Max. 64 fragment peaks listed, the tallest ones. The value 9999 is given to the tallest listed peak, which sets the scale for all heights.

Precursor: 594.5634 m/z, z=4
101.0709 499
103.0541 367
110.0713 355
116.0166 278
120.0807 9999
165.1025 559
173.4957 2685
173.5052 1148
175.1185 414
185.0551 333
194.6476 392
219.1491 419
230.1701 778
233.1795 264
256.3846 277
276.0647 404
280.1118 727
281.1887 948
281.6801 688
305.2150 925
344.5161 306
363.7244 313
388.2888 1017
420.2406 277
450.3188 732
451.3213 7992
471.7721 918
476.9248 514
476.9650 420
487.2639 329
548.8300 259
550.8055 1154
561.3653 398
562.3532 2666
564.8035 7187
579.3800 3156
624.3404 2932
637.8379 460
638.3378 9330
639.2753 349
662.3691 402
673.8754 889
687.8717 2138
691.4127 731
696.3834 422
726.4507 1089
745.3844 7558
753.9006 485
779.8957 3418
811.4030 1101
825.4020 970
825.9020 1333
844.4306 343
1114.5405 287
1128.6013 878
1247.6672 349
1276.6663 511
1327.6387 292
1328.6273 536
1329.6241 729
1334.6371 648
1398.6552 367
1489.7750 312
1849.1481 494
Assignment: (tmtpro)-ARPPSEGEFVDC(cam)FQK(tmtpro) (99%)
Mods: a TMTpro tag on the N-terminus, carbamidomethylation on C12 and a TMTpro tag on K15 | Backbone bonds with an ion: 8 of 14 | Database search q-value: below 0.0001 | Protein: Epidermal growth factor receptor kinase substrate 8-like protein 2 (Eps8l2, Q99K30) | Location: 309-323 | Precursor neutral mass: 2374.224 Da
Fragment annotation: {"120.0807": "F immonium", "638.3378": "b9 2+", "451.3213": "y1", "745.3844": "b11 2+", "564.8035": "b8 2+", "579.3800": "y2", "562.3532": "y2-NH3", "687.8717": "b10 2+", "825.9020": "b12 2+ iso1", "825.4020": "b12 2+", "305.2150": "tag ion", "471.7721": "b6 2+", "1128.6013": "b8", "281.6801": "y2-NH3 2+", "101.0709": "Q immonium", "276.0647": "internal DC(cam)", "561.3653": "y2-H2O", "363.7244": "y3 2+", "1489.7750": "b11"}

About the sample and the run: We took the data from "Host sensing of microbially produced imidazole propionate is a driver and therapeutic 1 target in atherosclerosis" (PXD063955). Taxon: Mus musculus. Digestion enzyme: trypsin. MS/MS on Orbitrap Fusion, fragmentation by HCD.